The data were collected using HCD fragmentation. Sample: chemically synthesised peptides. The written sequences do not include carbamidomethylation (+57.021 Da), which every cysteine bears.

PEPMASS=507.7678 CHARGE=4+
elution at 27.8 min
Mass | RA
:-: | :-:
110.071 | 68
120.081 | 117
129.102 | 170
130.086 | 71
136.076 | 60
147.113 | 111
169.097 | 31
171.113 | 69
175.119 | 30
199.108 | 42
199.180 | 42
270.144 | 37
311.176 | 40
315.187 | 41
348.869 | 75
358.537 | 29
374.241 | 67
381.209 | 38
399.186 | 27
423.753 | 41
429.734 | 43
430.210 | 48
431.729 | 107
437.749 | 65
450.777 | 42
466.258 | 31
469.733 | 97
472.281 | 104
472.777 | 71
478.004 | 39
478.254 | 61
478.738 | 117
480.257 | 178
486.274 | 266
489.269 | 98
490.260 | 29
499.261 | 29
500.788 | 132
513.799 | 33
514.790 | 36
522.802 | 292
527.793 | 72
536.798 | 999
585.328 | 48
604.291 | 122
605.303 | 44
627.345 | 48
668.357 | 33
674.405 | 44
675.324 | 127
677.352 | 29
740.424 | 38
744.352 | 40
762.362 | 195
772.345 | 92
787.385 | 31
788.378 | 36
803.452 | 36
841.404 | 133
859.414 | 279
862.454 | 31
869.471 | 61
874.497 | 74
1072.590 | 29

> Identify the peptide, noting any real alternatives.
TPAEHLRGPLPPSADDNLK [almost certain, 99%]

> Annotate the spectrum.
mz,ion
110.071,imm. H
129.102,y1-H2O
130.086,y1-NH3
147.113,y1
169.097,PA internal
171.113,a2
199.108,b2
270.144,b3
374.241,y3
399.186,b4
430.210,y8^2
431.729,b8^2
469.733,y9-H2O^2
478.738,y9^2
480.257,b9^2
489.269,y4
527.793,b10-H2O^2
536.798,b10^2
585.328,b11^2
604.291,y5
668.357,b13-H2O^2
675.324,y6
744.352,y7-H2O
762.362,y7
841.404,y8-H2O
859.414,y8
862.454,b8
1072.590,b10

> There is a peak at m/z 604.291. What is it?
At m/z 604.291 the ion is y5, which denotes the last 5 residues (DDNLK), charge 1+.